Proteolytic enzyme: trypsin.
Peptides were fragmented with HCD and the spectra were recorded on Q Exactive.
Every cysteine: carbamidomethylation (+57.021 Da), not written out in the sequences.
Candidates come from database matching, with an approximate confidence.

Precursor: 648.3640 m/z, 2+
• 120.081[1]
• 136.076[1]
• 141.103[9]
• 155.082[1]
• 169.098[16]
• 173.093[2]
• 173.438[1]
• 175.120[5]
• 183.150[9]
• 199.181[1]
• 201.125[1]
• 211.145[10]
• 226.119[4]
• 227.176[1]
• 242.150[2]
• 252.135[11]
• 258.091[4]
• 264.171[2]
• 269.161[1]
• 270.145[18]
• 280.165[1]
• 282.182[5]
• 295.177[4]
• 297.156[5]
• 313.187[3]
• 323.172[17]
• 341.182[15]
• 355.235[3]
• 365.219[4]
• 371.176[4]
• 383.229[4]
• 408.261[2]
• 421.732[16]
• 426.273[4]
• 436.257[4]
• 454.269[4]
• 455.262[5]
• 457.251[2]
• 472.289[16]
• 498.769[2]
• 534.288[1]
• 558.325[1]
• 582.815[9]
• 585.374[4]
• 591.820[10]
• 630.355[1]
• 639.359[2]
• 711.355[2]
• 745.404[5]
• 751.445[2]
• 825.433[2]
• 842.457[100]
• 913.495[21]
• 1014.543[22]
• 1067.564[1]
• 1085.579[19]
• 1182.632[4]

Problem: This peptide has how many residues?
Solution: 12 residues long.

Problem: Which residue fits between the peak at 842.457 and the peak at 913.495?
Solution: The residue mass of alanine (A) is 71.037, which matches the gap of 71.038.

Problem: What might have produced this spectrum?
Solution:
* IPATAPCIPSIR - near certain

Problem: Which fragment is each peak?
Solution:
- 842.457: y7
- 1014.543: y9
- 913.495: y8
- 1085.579: y10
- 270.145: internal PAT
- 472.289: y4
- 169.098: internal PA
- 421.732: y7^2
- 341.182: internal PATA
- 252.135: internal PAT-H2O
- 211.145: b2
- 591.820: y11^2
- 183.150: a2
- 141.103: internal PA-CO
- 582.815: y11-H2O^2
- 455.262: y4-NH3
- 745.404: y6
- 175.120: y1
- 282.182: b3
- 365.219: b4-H2O
- 1182.632: y11
- 383.229: b4
- 426.273: a5
- 585.374: y5
- 258.091: internal PC
- 436.257: b5-H2O
- 454.269: b5
- 371.176: internal PCI
- 355.235: a4
- 825.433: y7-NH3
- 173.093: internal AT
- 457.251: y8^2
- 498.769: y9-H2O^2
- 711.355: b7
- 264.171: b3-H2O
- 639.359: p-H2O^2
- 201.125: internal SI
- 1067.564: y10-H2O
- 155.082: internal AT-H2O
- 534.288: y10-H2O^2

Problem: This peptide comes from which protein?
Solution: Transaldolase (AN1_LOCUS22108, A0A654G0W2), residues 210 to 221; the same sequence is also encoded elsewhere (other genes: 1).

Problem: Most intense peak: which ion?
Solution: The signal at m/z 842.457 is annotated y7: the last 7 residues (PCIPSIR), charge 1+.

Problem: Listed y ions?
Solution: y1, y4, y5, y6, y7, y8, y9, y10 and y11.

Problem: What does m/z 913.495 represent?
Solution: For m/z 913.495, the assignment is y8: the last 8 residues (APCIPSIR), charge 1+.